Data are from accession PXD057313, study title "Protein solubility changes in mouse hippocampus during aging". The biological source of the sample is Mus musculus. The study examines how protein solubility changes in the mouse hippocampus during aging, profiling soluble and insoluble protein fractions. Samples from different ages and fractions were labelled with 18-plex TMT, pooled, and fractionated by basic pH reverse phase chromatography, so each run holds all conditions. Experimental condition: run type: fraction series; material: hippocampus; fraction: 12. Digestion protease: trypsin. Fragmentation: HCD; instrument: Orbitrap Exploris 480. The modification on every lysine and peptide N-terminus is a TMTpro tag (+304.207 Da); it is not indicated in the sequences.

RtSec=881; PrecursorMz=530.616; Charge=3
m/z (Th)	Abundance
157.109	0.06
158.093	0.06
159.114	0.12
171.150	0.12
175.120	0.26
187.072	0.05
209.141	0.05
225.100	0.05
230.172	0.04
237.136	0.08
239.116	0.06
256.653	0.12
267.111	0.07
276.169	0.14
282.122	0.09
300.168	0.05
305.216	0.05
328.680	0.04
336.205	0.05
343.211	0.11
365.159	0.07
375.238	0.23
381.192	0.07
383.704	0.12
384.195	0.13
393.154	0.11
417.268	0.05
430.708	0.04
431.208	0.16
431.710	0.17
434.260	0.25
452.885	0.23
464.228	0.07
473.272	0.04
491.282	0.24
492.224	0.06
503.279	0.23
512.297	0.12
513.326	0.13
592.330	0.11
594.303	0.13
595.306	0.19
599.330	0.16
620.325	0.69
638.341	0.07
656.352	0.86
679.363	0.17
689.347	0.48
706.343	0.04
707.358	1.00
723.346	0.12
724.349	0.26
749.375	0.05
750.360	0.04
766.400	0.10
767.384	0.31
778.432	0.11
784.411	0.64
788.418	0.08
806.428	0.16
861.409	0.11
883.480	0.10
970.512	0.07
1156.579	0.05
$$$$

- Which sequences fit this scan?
  1. EGESVQGSHVTR (0.99)

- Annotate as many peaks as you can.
  175.120 (y1), 276.169 (y2), 375.238 (y3), 512.297 (y4), 256.653 (y4++), 599.330 (y5), 300.168 (y5++), 656.352 (y6), 328.680 (y6++), 784.411 (y7), 883.480 (y8), 970.512 (y9), 1156.579 (y11), 434.260 (b1), 491.282 (b2), 620.325 (b3), 707.358 (b4), 806.428 (b5), 157.109 (y1-H2O), 158.093 (y1-NH3), 638.341 (y6-H2O), 766.400 (y7-H2O), 767.384 (y7-NH3), 383.704 (y7-H2O++), 384.195 (y7-NH3++), 473.272 (b2-H2O), 689.347 (b4-H2O), 788.418 (b5-H2O), 592.330 (a3), 679.363 (a4), 778.432 (a5), 187.072 (GE internal), 209.141 (HV-CO internal), 225.100 (SH internal), 237.136 (HV internal), 282.122 (GSH internal), 381.192 (GSHV internal), 305.216 (cleaved tag)

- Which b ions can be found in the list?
  b1, b2, b3, b4 and b5.

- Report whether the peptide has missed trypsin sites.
  Missed cleavages: none.